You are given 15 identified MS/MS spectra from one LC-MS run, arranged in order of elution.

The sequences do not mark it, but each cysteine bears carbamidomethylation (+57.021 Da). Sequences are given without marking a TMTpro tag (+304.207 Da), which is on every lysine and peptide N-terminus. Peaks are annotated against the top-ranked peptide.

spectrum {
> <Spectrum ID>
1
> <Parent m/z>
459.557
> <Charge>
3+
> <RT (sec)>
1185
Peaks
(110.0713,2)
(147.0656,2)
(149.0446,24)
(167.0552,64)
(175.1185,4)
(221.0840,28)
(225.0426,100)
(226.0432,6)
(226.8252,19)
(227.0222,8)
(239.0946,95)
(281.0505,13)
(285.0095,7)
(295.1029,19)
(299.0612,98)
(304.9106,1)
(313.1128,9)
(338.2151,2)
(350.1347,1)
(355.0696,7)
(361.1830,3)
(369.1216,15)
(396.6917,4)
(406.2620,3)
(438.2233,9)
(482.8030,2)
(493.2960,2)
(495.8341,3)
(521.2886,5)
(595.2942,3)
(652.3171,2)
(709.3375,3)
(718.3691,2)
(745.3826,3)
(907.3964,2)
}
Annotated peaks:
- 175.1185: y1 +R
- 361.1830: y3 +AD
- 595.2942: y5 +PH
- 652.3171: y6 +G
- 709.3375: y7 +G
- 406.2620: b1 +T
- 521.2886: b2 +D
- 907.3964: y9-CH4SO
- 718.3691: b5-CH4SO
- 493.2960: a2
- 438.2233: precursor-CH4SO+++
- 110.0713: immonium H
Peptide call: TDM[+15.9949]GGPHADR (confidence 0.90)
Mods: oxidation on M3
Formula: C49[13C]7H90N16[15N]2O20S
Calculated mass: 1375.6475 Da
From protein: Short chain dehydrogenase (atsC, Q6MHI6)
Position in protein: 194-203
Order taken from the database: P6-H7, A8-D9

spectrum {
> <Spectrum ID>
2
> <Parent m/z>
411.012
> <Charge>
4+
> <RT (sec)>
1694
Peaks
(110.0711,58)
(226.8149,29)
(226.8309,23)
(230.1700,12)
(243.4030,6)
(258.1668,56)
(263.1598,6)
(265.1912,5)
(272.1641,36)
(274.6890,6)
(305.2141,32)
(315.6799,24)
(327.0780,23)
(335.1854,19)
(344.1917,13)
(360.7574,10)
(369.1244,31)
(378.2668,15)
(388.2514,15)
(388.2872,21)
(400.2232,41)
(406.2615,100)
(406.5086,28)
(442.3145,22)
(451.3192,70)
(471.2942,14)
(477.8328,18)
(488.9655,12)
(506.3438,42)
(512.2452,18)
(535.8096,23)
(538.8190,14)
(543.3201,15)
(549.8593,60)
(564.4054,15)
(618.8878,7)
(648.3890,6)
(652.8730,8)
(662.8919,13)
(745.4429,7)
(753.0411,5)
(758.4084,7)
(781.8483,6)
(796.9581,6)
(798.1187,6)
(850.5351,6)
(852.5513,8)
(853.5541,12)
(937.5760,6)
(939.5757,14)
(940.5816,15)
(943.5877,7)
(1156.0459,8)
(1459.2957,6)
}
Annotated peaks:
- 451.3192: y1 +K
- 442.3145: y2++ +K
- 477.8328: y3++ +A
- 506.3438: y4++ +G
- 549.8593: y5++ +S
- 406.2615: b1 +T
- 543.3201: b2 +H
- 272.1641: b2++
- 315.6799: b3++ +S
- 344.1917: b4++ +G
- 758.4084: b5 +A
- 263.1598: b2-H2O++
- 335.1854: b4-H2O++
- 378.2668: a1
- 406.5086: precursor-H2O++++
- 110.0711: immonium H
- 305.2141: cleaved tag
Peptide call: THSGAKK (confidence 0.99)
Mods: only the fixed ones
Formula: C54[13C]21H128N14[15N]6O19
Calculated mass: 1640.0191 Da
From protein: Large ribosomal subunit protein bL35 (rpmI, Q6MMK4)
Position in protein: 5-11
Order taken from the database: none

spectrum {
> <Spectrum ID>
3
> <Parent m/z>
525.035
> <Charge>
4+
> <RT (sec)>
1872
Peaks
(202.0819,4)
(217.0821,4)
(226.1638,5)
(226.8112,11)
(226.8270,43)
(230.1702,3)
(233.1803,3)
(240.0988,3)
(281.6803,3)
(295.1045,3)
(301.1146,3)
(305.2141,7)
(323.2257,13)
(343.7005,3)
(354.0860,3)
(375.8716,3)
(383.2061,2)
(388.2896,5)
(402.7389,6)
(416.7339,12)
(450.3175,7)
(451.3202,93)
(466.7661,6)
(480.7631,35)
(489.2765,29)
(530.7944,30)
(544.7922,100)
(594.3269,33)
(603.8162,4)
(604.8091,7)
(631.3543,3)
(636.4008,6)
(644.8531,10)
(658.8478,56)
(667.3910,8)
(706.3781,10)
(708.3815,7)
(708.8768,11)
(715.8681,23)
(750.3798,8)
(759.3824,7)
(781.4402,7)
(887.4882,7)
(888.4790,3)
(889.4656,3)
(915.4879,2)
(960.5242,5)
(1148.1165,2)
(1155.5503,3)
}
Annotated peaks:
- 451.3202: y1 +K
- 226.1638: y1++
- 667.3910: y3 +SE
- 781.4402: y4 +N
- 416.7339: b4++
- 960.5242: b5 +Q
- 480.7631: b5++
- 544.7922: b6++ +Q
- 594.3269: b7++ +V
- 658.8478: b8++ +E
- 715.8681: b9++ +N
- 759.3824: b10++ +S
- 281.6803: y2-H2O++
- 343.7005: b3-NH3++
- 750.3798: b10-H2O++
- 202.0819: int. NS
- 217.0821: int. SE
- 305.2141: cleaved tag
Peptide call: NRQEQQVENSEK (confidence 0.99)
Mods: only the fixed ones
Formula: C74[13C]14H147N23[15N]4O31
Calculated mass: 2096.1107 Da
From protein: Uncharacterized protein (Bd2726, Q6MJP4)
Position in protein: 560-571
Order taken from the database: N1-E4

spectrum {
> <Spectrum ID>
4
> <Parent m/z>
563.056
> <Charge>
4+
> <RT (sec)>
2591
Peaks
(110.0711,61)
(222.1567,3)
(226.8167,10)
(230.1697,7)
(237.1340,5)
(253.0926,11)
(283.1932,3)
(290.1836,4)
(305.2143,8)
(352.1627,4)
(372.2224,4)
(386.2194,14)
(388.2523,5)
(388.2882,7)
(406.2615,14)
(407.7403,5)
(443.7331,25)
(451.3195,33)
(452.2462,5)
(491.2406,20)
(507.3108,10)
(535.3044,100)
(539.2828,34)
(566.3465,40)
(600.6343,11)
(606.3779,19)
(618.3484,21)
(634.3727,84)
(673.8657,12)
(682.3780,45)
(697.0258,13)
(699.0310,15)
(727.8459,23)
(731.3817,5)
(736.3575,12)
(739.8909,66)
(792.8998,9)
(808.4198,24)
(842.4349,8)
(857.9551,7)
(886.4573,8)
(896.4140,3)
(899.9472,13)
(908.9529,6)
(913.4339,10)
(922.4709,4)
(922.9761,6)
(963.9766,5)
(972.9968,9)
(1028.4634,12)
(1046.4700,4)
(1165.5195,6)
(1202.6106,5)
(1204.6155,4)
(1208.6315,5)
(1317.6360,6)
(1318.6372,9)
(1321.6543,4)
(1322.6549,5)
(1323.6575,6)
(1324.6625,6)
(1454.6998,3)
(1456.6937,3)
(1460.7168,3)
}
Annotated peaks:
- 451.3195: y1 +K
- 566.3465: y2 +D
- 618.3484: y8++
- 682.3780: y9++ +Q
- 739.8909: y10++ +D
- 808.4198: y11++ +H
- 539.2828: y11+++
- 857.9551: y12++ +V
- 922.4709: y13++ +E
- 406.2615: b1 +T
- 535.3044: b2 +E
- 634.3727: b3 +V
- 386.2194: b4++ +H
- 886.4573: b5 +D
- 443.7331: b5++
- 736.3575: b10++
- 491.2406: b10+++
- 792.8998: b11++ +L
- 842.4349: b12++ +V
- 899.9472: b13++ +D
- 673.8657: y9-NH3++
- 731.3817: y10-NH3++
- 727.8459: b10-NH3++
- 507.3108: a2
- 606.3779: a3
- 237.1340: int. VH
- 253.0926: int. HD
- 352.1627: int. VHD
- 110.0711: immonium H
- 305.2143: cleaved tag
- 922.9761: y13++ iso1
Peptide call: TEVHDQGERDLVDK (confidence 0.99)
Mods: only the fixed ones
Formula: C83[13C]14H159N23[15N]4O33
Calculated mass: 2248.1945 Da
From protein: Methyl-accepting chemotaxis protein (trg, Q6MJZ4)
Position in protein: 30-43
Order taken from the database: G7-D10

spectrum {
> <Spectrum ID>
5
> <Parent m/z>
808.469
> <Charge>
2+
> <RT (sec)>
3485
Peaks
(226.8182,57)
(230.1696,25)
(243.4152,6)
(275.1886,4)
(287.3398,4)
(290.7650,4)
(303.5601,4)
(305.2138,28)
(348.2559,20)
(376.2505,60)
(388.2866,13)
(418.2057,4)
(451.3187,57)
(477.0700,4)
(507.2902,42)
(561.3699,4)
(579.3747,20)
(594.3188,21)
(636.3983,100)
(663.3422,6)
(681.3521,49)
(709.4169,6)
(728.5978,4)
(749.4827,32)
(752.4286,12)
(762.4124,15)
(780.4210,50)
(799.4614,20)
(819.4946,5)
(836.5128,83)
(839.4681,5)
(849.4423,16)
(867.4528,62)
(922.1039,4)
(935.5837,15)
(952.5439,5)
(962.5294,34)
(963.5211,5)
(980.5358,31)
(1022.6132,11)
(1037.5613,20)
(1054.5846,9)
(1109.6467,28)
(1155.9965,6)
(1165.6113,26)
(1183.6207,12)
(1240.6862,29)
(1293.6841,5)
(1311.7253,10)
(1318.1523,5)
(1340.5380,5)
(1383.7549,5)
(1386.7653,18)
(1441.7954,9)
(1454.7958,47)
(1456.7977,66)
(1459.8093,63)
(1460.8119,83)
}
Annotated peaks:
- 451.3187: y1 +K
- 579.3747: y2 +Q
- 636.3983: y3 +G
- 749.4827: y4 +L
- 836.5128: y5 +S
- 935.5837: y6 +V
- 1022.6132: y7 +S
- 1109.6467: y8 +S
- 1240.6862: y9 +M
- 376.2505: b1 +A
- 507.2902: b2 +M
- 594.3188: b3 +S
- 681.3521: b4 +S
- 780.4210: b5 +V
- 867.4528: b6 +S
- 980.5358: b7 +L
- 1037.5613: b8 +G
- 1165.6113: b9 +Q
- 561.3699: y2-H2O
- 819.4946: y5-NH3
- 663.3422: b4-H2O
- 762.4124: b5-H2O
- 849.4423: b6-H2O
- 962.5294: b7-H2O
- 348.2559: a1
- 752.4286: a5
- 952.5439: a7
- 799.4614: precursor-H2O++
- 305.2138: cleaved tag
Peptide call: AMSSVSLGQK (confidence 0.99)
Mods: only the fixed ones
Formula: C57[13C]14H124N14[15N]4O21S
Calculated mass: 1614.9260 Da
From protein: Putative UDP-N-acetylglucosamine-2-epimerase NeuC (neuC, Q6MMF3)
Position in protein: 270-279
Order taken from the database: none

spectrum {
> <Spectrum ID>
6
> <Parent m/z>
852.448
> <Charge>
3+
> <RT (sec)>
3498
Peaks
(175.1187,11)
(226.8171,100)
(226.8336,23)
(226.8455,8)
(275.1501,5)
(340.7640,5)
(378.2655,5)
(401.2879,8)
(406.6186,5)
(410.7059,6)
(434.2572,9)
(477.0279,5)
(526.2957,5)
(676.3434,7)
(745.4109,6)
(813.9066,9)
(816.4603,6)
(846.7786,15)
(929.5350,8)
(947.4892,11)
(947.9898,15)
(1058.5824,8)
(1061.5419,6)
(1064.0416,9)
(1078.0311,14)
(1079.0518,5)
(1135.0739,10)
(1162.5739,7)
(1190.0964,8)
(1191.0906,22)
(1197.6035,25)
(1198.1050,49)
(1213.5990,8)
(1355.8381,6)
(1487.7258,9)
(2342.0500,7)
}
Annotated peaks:
- 175.1187: y1 +R
- 401.2879: y3 +II
- 745.4109: y7
- 816.4603: y8 +A
- 929.5350: y9 +L
- 1058.5824: y10 +E
- 1487.7258: y14
- 947.4892: y17++ +HLR
- 1061.5419: y19++ +VE
- 434.2572: b1 +E
- 813.9066: b11++
- 1078.0311: b17++
- 526.2957: b6-NH3++
- 676.3434: b9-NH3++
- 846.7786: precursor-NH3+++
- 947.9898: y17++ iso1
Peptide call: EVEHLRGENEELASAGEIIR (confidence 0.90)
Mods: only the fixed ones
Formula: C102[13C]7H180N30[15N]2O38
Calculated mass: 2554.3312 Da
From protein: Uncharacterized protein (Bd0739, Q6MPV1)
Position in protein: 274-293
Order taken from the database: V2-E3, H4-R6, G7-E10, S14-E17

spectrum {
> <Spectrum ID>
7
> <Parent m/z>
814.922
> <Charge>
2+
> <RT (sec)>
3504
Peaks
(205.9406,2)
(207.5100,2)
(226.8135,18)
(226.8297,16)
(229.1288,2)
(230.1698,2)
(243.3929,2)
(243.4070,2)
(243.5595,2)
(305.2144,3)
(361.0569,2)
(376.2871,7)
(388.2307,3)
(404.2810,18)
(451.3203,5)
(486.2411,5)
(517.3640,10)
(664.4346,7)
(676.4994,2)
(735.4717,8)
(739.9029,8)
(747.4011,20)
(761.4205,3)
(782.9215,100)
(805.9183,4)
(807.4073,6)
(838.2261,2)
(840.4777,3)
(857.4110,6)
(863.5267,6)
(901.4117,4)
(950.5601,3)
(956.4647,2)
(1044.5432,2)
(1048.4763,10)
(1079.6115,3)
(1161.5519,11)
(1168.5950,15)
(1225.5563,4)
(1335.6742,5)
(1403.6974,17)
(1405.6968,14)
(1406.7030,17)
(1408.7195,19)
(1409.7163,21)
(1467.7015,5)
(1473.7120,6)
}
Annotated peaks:
- 1225.5563: y10
- 404.2810: b1 +V
- 517.3640: b2 +L
- 664.4346: b3 +F
- 735.4717: b4 +A
- 863.5267: b5 +Q
- 950.5601: b6 +S
- 1079.6115: b7 +E
- 486.2411: y4-CH4SO
- 901.4117: y8-CH4SO
- 1048.4763: y9-CH4SO
- 376.2871: a1
- 782.9215: precursor-CH4SO++
- 805.9183: precursor-H2O++
- 305.2144: cleaved tag
Peptide call: VLFAQSEM[+15.9949]NNR (confidence 0.99)
Mods: oxidation on M8
Formula: C63[13C]7H114N18[15N]2O22S
Calculated mass: 1627.8313 Da
From protein: DNA gyrase subunit A (gyrA, Q6MRR7)
Position in protein: 50-60
Order taken from the database: M8-R11

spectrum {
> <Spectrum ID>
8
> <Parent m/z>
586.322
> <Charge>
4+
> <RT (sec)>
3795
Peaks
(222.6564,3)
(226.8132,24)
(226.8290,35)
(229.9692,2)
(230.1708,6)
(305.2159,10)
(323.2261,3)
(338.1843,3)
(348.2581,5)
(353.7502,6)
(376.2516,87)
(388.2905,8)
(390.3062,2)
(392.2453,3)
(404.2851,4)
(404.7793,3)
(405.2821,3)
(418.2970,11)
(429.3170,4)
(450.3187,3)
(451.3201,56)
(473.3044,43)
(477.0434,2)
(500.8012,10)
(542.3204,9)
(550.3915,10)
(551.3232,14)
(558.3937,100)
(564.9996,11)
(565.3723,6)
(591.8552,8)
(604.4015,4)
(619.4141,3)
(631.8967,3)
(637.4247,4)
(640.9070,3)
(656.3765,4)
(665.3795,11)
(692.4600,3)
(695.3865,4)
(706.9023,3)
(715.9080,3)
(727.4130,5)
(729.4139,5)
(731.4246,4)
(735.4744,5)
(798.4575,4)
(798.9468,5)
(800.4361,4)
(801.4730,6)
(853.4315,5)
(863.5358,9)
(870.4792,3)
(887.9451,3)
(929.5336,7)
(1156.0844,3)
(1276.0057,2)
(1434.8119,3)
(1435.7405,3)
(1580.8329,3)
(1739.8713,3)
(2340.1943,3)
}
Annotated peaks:
- 451.3201: y1 +K
- 550.3915: y2 +V
- 637.4247: y3 +S
- 418.2970: b1 +I
- 565.3723: b2 +F
- 735.4744: b4 +VA
- 863.5358: b5 +Q
- 500.8012: b6++ +H
- 551.3232: b7++ +T
- 665.3795: b9++ +VE
- 715.9080: b10++ +T
- 853.4315: b12++ +CD
- 619.4141: y3-H2O
- 542.3204: b7-H2O++
- 591.8552: b8-H2O++
- 656.3765: b9-H2O++
- 706.9023: b10-H2O++
- 887.9451: b13-H2O++
- 390.3062: a1
- 338.1843: int. HTV
- 305.2159: cleaved tag
Peptide call: IFVAQHTVETCDSVK (confidence 0.99)
Mods: only the fixed ones
Formula: C91[13C]14H170N22[15N]4O31S
Calculated mass: 2341.2597 Da
From protein: Uncharacterized protein (Bd1904, Q6MLV0)
Position in protein: 76-90
Order taken from the database: V3-A4, V8-E9, C11-D12

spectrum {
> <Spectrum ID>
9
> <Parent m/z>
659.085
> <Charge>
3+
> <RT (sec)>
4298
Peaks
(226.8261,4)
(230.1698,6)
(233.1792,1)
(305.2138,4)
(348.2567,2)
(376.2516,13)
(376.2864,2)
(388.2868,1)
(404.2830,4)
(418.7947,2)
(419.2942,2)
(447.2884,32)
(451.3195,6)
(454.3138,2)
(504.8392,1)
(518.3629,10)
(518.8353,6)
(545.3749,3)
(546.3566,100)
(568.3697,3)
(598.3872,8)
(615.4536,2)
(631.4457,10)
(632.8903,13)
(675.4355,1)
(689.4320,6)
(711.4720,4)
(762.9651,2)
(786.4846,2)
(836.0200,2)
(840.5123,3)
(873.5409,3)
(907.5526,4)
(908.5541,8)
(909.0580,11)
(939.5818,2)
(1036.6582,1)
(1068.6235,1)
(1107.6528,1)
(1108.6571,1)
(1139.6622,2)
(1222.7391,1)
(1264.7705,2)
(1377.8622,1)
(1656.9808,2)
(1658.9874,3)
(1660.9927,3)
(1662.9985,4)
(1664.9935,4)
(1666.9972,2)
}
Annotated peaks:
- 451.3195: y1 +K
- 598.3872: y2 +F
- 711.4720: y3 +I
- 840.5123: y4 +E
- 939.5818: y5 +V
- 1068.6235: y6 +E
- 1139.6622: y7 +A
- 786.4846: y8++ +K
- 404.2830: b1 +V
- 418.7947: b2++ +K
- 454.3138: b3++ +A
- 1036.6582: b4 +E
- 518.8353: b4++
- 568.3697: b5++ +V
- 1264.7705: b6 +E
- 632.8903: b6++
- 1377.8622: b7 +I
- 689.4320: b7++
- 762.9651: b8++ +F
- 376.2864: a1
- 305.2138: cleaved tag
Peptide call: VKAEVEIFK (confidence 0.99)
Mods: only the fixed ones
Formula: C74[13C]21H158N14[15N]6O23
Calculated mass: 1974.2335 Da
From protein: Uncharacterized protein (Bd1399, Q6MN62)
Position in protein: 104-112
Order taken from the database: none

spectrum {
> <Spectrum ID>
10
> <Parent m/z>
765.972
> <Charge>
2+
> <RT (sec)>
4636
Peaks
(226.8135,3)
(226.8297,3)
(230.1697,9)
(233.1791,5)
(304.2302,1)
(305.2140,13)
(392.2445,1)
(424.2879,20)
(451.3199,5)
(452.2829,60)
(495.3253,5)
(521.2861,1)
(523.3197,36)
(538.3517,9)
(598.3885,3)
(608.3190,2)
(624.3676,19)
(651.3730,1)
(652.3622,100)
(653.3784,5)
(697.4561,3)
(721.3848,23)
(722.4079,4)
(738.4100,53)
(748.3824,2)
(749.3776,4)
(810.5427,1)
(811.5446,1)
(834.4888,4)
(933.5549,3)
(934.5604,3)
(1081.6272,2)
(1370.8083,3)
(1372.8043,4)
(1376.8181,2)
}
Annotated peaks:
- 451.3199: y1 +K
- 598.3885: y2 +F
- 697.4561: y3 +V
- 810.5427: y4 +I
- 392.2445: b1 +S
- 521.2861: b2 +E
- 608.3190: b3 +S
- 834.4888: b5 +LI
- 933.5549: b6 +V
- 305.2140: cleaved tag
- 811.5446: y4 iso1
- 934.5604: b6 iso1
Peptide call: SESLIVFK (confidence 0.90)
Mods: only the fixed ones
Formula: C59[13C]14H121N11[15N]4O19
Calculated mass: 1529.9314 Da
From protein: PilZ domain-containing protein (Bd2880, Q6MJA1)
Position in protein: 2-9
Order taken from the database: none

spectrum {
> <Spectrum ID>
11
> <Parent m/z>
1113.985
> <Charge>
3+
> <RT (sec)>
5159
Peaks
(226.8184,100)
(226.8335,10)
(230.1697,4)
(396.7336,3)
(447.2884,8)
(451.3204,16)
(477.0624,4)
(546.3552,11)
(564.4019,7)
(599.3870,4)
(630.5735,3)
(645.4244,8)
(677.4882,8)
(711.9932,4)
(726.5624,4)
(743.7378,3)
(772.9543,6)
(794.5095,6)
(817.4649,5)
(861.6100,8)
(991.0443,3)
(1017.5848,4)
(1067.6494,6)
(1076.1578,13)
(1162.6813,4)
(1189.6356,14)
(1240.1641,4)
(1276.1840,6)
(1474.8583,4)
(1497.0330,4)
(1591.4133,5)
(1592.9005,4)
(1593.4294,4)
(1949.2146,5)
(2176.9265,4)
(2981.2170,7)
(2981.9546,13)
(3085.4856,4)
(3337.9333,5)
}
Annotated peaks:
- 451.3204: y1 +K
- 564.4019: y2 +I
- 677.4882: y3 +L
- 861.6100: y5 +AI
- 1474.8583: y12
- 1076.1578: y15++ +PFK
- 447.2884: b2 +AA
- 546.3552: b3 +V
- 645.4244: b4 +V
- 817.4649: b6 +GD
- 1017.5848: b8 +TV
- 1189.6356: b10 +GD
- 991.0443: b14++
- 1240.1641: b20++
- 1067.6494: y15-NH3++
Peptide call: AAVVGDTVGDPFKDTSGPGVAILIK (confidence 0.99)
Mods: only the fixed ones
Formula: C133[13C]21H254N30[15N]6O44
Calculated mass: 3338.9271 Da
From protein: Putative K(+)-stimulated pyrophosphate-energized sodium pump (ppa, Q6MMC1)
Position in protein: 646-670
Order taken from the database: A1-A2, G5-D6, T7-V8, G9-D10, P11-K13, T15-V20, A21-I22

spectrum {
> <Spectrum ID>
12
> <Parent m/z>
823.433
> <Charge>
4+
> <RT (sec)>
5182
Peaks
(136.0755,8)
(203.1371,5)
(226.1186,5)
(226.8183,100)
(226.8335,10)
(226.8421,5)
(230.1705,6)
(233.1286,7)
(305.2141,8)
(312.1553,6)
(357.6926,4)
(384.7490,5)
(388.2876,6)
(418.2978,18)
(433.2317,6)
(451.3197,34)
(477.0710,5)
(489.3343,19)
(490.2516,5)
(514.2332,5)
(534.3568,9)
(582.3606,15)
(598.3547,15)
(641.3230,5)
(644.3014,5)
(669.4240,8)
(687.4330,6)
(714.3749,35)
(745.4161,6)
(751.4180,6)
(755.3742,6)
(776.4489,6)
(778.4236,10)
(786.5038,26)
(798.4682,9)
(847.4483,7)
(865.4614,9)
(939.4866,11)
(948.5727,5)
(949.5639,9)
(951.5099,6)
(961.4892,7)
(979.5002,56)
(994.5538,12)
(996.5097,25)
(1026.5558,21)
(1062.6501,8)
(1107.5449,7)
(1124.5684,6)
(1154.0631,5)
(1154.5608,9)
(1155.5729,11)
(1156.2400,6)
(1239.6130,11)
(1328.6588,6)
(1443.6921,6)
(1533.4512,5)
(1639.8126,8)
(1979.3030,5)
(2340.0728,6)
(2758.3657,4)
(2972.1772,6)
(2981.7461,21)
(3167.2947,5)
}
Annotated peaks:
- 451.3197: y1 +K
- 598.3547: y2 +M[+15.9949]
- 798.4682: y4 +SI
- 1026.5558: y16++
- 418.2978: b1 +I
- 778.4236: b5
- 865.4614: b6 +S
- 979.5002: b7 +N
- 1239.6130: b9 +PY
- 534.3568: y2-CH4SO
- 994.5538: y16-CH4SO++
- 847.4483: b6-H2O
- 961.4892: b7-H2O
- 951.5099: a7
- 514.2332: int. PPMST
- 136.0755: immonium Y
- 305.2141: cleaved tag
Peptide call: ITGSDSNPYPPMSTQLESLGISIM[+15.9949]K (confidence 0.85)
Mods: oxidation on M24
Formula: C131[13C]14H238N30[15N]4O47S2
Calculated mass: 3289.7071 Da
From protein: Mpl protein (mpl, Q6MLQ5)
Position in protein: 15-39
Order taken from the database: T2-D5, P8-Y9, P10-I21, S22-I23

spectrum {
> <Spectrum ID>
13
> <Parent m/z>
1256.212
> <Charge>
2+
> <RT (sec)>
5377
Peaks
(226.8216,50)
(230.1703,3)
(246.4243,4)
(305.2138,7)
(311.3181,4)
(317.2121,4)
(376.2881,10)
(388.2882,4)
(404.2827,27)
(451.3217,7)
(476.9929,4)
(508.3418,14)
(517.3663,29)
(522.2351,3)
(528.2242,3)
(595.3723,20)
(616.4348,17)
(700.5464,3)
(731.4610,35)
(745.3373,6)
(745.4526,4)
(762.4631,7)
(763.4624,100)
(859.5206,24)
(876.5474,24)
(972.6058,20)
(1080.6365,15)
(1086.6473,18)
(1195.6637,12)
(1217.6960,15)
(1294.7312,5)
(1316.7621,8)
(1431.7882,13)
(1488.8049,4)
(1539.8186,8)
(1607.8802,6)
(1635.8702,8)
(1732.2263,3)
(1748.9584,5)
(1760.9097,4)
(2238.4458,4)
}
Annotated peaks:
- 451.3217: y1 +K
- 508.3418: y2 +G
- 595.3723: y3 +S
- 763.4624: y5 +PA
- 876.5474: y6 +L
- 1080.6365: y8 +GF
- 1195.6637: y9 +D
- 1294.7312: y10 +V
- 1539.8186: y12 +NM
- 404.2827: b1 +V
- 517.3663: b2 +I
- 616.4348: b3 +V
- 731.4610: b4 +D
- 859.5206: b5 +Q
- 972.6058: b6 +I
- 1086.6473: b7 +N
- 1217.6960: b8 +M
- 1316.7621: b9 +V
- 1431.7882: b10 +D
- 1488.8049: b11 +G
- 1635.8702: b12 +F
- 1748.9584: b13 +L
- 745.4526: y5-H2O
- 376.2881: a1
- 1607.8802: a12
- 305.2138: cleaved tag
Peptide call: VIVDQINMVDGFLPASGK (confidence 0.99)
Mods: only the fixed ones
Formula: C101[13C]14H189N23[15N]4O32S
Calculated mass: 2510.4064 Da
From protein: Uncharacterized protein (Bd2403, Q6MKI7)
Position in protein: 85-102
Order taken from the database: P14-A15

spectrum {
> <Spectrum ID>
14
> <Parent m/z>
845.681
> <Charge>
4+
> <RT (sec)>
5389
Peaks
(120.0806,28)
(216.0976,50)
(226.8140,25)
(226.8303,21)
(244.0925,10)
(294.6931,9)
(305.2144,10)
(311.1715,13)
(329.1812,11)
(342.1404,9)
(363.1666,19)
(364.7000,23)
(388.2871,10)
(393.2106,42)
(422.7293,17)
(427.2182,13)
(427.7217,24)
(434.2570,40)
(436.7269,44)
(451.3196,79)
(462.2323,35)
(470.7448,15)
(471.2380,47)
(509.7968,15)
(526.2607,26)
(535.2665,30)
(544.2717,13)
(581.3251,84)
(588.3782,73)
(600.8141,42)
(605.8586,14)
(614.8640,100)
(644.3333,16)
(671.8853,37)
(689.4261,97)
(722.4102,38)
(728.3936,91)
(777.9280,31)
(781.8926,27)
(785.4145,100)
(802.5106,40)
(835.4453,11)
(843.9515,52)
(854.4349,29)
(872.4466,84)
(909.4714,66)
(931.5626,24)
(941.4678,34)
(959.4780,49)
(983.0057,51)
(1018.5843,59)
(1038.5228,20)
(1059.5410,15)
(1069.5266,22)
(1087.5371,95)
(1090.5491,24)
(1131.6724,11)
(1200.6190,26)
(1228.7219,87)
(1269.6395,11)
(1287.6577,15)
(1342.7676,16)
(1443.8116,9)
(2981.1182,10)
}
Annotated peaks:
- 451.3196: y1 +K
- 588.3782: y2 +H
- 294.6931: y2++
- 689.4261: y3 +T
- 802.5106: y4 +I
- 1018.5843: y6 +SE
- 509.7968: y6++
- 1131.6724: y7 +L
- 1228.7219: y8 +P
- 614.8640: y8++
- 1342.7676: y9 +N
- 671.8853: y9++
- 1443.8116: y10 +T
- 722.4102: y10++
- 843.9515: y12++ +DQ
- 909.4714: y13++ +M
- 983.0057: y14++ +F
- 1090.5491: y16++ +SQ
- 434.2570: b1 +E
- 581.3251: b2 +F
- 728.3936: b3 +F
- 785.4145: b4 +G
- 872.4466: b5 +S
- 959.4780: b6 +S
- 1087.5371: b7 +Q
- 1200.6190: b8 +L
- 1287.6577: b9 +S
- 605.8586: y8-H2O++
- 777.9280: y11-NH3++
- 835.4453: y12-NH3++
- 1038.5228: y15-NH3++
- 854.4349: b5-H2O
- 941.4678: b6-H2O
- 1069.5266: b7-H2O
- 1269.6395: b9-H2O
- 1059.5410: a7
- 216.0976: int. SQ
- 244.0925: int. DQ
- 311.1715: int. SQL-H2O
- 329.1812: int. SQL
- 363.1666: int. SQF
- 427.2182: int. PLSE
- 120.0806: immonium F
- 305.2144: cleaved tag
Peptide call: EFFGSSQLSQFMDQTNPLSEITHK (confidence 0.99)
Mods: only the fixed ones
Formula: C138[13C]14H233N33[15N]4O47S
Calculated mass: 3378.7051 Da
From protein: DNA-directed RNA polymerase subunit beta (rpoB, Q6MJ09)
Position in protein: 527-550
Order taken from the database: D13-Q14, S19-E20

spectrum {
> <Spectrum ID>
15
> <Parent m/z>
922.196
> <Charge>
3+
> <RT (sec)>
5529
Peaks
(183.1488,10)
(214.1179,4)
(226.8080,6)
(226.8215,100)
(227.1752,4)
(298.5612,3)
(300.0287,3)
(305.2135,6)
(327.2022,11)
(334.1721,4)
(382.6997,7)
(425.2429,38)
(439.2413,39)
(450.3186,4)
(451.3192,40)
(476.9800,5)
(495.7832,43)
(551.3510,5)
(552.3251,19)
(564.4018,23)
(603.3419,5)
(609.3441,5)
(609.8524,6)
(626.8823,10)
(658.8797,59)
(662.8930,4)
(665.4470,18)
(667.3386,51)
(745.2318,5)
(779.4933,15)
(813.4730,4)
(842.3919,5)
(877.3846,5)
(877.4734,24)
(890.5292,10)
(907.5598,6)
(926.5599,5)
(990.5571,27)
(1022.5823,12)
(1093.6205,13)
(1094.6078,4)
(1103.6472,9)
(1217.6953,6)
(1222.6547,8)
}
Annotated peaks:
- 451.3192: y1 +K
- 564.4018: y2 +L
- 665.4470: y3 +T
- 779.4933: y4 +N
- 907.5598: y5 +Q
- 1022.5823: y6 +D
- 1093.6205: y7 +A
- 1222.6547: y8 +E
- 667.3386: b3 +NTM[+15.9949]
- 877.4734: b5 +PI
- 990.5571: b6 +L
- 1103.6472: b7 +I
- 1217.6953: b8 +N
- 890.5292: y5-NH3
- 603.3419: b3-CH4SO
- 813.4730: b5-CH4SO
- 926.5599: b6-CH4SO
- 327.2022: int. INV
- 551.3510: int. PILIN
- 305.2135: cleaved tag
Peptide call: NTM[+15.9949]PILINVLLEADQNTLK (confidence 0.99)
Mods: oxidation on M3
Formula: C110[13C]14H212N26[15N]4O37S
Calculated mass: 2763.5701 Da
From protein: Beta sliding clamp (dnaN, Q6MRS0)
Position in protein: 25-43
Order taken from the database: N1-M3, P4-I5, V9-L11

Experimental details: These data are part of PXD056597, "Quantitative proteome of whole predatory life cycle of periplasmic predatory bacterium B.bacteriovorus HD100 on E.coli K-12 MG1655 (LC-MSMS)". The sample was prepared from Bdellovibrio bacteriovorus HD100. Sample conditions: strain: HD100 and K-12 MG1655; material: cell pellet; genotype: wild type; medium: Ca/HEPES buffer. Digestion: trypsin. Analysis was carried out on Orbitrap Fusion Lumos.